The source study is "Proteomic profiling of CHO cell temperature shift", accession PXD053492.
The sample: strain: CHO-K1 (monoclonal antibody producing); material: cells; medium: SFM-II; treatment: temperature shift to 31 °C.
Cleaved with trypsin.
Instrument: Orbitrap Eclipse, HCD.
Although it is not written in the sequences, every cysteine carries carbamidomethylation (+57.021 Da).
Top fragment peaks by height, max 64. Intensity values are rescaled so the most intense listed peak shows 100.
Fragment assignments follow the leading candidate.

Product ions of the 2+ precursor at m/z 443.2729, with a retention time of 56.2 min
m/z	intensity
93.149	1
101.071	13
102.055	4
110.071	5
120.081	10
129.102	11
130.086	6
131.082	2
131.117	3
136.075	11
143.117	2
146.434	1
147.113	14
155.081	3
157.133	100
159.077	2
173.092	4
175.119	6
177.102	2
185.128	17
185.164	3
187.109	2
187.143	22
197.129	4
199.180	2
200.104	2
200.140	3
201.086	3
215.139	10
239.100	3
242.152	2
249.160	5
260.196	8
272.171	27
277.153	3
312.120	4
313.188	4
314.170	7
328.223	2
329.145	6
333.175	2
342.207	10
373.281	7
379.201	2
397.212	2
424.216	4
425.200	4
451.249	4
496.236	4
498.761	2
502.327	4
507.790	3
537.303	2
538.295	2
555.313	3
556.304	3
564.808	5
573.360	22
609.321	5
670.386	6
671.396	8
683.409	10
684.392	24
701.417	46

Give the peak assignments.
- 147.11: y1
- 260.20: y2
- 373.28: y3
- 502.33: y4
- 573.36: y5
- 701.42: y6
- 185.13: b2
- 313.19: b3
- 129.10: y1-H2O
- 130.09: y1-NH3
- 683.41: y6-H2O
- 684.39: y6-NH3
- 342.21: y6-H2O²⁺
- 496.24: b5-NH3
- 609.32: b6-NH3
- 157.13: a2
- 173.09: internal AE-CO
- 200.10: internal QA
- 201.09: internal AE
- 242.15: internal IQ
- 314.17: internal AEL
- 329.15: internal QAE
- 101.07: imm(Q)
- 102.06: imm(E)

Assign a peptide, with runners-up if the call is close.
AIQAELLK [very high, 99%]

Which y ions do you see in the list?
y1, y2, y3, y4, y5 and y6.